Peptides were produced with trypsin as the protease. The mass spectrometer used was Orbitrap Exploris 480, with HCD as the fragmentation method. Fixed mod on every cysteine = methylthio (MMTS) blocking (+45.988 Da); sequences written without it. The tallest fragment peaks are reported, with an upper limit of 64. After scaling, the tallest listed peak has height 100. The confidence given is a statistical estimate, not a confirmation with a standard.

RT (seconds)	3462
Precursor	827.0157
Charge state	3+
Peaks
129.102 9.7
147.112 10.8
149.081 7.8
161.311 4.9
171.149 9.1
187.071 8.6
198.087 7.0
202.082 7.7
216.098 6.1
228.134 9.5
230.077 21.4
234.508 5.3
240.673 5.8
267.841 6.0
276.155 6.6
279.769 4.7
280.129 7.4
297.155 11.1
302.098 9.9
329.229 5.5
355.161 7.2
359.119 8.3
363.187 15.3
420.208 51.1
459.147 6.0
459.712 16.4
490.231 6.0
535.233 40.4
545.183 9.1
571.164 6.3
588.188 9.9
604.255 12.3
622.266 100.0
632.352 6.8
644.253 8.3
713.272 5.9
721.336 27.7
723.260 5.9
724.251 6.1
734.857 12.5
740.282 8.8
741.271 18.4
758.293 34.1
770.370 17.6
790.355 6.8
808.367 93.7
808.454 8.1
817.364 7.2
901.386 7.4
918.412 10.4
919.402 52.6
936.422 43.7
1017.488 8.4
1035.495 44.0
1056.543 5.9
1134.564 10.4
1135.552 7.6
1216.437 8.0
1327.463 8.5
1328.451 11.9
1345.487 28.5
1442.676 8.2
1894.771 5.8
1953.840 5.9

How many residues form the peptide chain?
Number of residues: 24.

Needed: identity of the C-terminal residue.
It is lysine (K).

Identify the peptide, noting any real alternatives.
NDEGENVGNDDGEVVQSVSN(deam)GSEK [99%]

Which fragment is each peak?
147.112 y1
276.155 y2
363.187 y3
420.208 y4
535.233 y5
622.266 y6
721.336 y7
808.367 y8
936.422 y9
1035.495 y10
1134.564 y11
230.077 b2
359.119 b3
545.183 b5
758.293 b7
1216.437 b12
1345.487 b13
129.102 y1-H2O
604.255 y6-H2O
790.355 y8-H2O
918.412 y9-H2O
919.402 y9-NH3
459.712 y9-H2O++
1017.488 y10-H2O
740.282 b7-H2O
741.271 b7-NH3
1327.463 b13-H2O
1328.451 b13-NH3
202.082 a2
187.071 internal EG
198.087 internal QS-H2O
216.098 internal QS
228.134 internal VQ
302.098 internal DEG

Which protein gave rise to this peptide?
CCHC-type domain-containing protein (Mp_3g05940, A0AAF6AXV5), residues 56 to 79 (other genes whose proteins hold it: 1).

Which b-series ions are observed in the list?
b2, b3, b5, b7, b12 and b13.

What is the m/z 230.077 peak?
m/z 230.077 is labelled b2, which refers to the first 2 residues (ND), charge 1+.

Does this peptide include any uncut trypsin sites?
None were missed.